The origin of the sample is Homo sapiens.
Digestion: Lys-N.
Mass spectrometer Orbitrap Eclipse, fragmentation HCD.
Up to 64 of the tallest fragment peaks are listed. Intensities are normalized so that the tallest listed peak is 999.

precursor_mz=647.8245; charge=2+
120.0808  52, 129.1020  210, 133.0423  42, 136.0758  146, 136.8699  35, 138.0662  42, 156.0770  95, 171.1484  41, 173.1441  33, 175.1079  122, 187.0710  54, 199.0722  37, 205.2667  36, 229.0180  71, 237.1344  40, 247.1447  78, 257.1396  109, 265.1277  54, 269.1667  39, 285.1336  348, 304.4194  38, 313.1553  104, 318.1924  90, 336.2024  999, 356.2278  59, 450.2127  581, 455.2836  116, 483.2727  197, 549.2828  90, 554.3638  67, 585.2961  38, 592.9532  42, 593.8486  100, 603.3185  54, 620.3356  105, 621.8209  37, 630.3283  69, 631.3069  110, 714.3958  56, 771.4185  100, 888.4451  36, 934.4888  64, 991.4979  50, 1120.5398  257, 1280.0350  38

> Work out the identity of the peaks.
y2 at 175.1079 | b3 at 356.2278 | b5 at 554.3638 | b6 at 714.3958 | b7 at 771.4185 | b8 at 934.4888 | b9 at 991.4979 | b10 at 1120.5398 | imm(C(cam)) at 133.0423 | imm(Y) at 136.0758

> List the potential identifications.
1. KQVVVC(cam)GYGEVG: 0.99

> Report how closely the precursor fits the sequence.
The mass error is -3.3 ppm, as the calculated m/z is 647.8266.